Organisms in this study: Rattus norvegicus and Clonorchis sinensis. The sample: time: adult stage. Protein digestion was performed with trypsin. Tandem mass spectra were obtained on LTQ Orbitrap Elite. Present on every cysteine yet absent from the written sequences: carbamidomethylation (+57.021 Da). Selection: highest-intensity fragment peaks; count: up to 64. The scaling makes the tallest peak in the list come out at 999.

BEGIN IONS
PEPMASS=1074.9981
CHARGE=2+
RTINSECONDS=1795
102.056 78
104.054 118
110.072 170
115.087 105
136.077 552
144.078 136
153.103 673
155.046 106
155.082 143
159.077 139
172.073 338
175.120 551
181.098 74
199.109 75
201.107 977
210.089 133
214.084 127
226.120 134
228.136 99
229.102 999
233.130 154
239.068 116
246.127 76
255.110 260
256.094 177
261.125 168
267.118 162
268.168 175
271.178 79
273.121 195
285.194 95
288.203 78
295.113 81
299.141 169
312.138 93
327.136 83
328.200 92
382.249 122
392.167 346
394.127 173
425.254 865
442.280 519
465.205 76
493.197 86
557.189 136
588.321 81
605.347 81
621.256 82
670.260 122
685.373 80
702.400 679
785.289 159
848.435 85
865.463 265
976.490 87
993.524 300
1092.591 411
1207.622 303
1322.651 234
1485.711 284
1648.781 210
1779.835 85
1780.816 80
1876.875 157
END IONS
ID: NGTPMYYDDVQYPYPGIR
Certainty: very high
Calculated monoisotopic mass: 2147.9622 Da; Matched intensity: 84%; Measured neutral mass: 2147.982 Da
Peak labels: immonium M 104.054, immonium Y 136.077, a2 144.078, b2-NH3 155.046, internal-PG 155.082, internal-GT 159.077, b2 172.073, y1 175.120, internal-TP-H2O 181.098, internal-TP 199.109, internal-PM-CO 201.107, internal-VQ 228.136, internal-PM 229.102, internal-YP-CO 233.130, b3-H2O 255.110, b3-NH3 256.094, internal-YP 261.125, internal-MY-CO 267.118, internal-PGI 268.168, y2-NH3 271.178, b3 273.121, y2 288.203, internal-MY 295.113, internal-YY-CO 299.141, internal-YY 327.136, y3-NH3 328.200, internal-PMY 392.167, internal-YDD 394.127, y4-NH3 425.254, y4 442.280, internal-YDDV 493.197, internal-YYDD 557.189, y5-NH3 588.321, y5 605.347, internal-PMYYD 670.260, y6-NH3 685.373, y6 702.400, internal-PMYYDD 785.289, y7-NH3 848.435, y7 865.463, y8-NH3 976.490, y8 993.524, y9 1092.591, y10 1207.622, y11 1322.651, y12 1485.711, y13 1648.781, y15 1876.875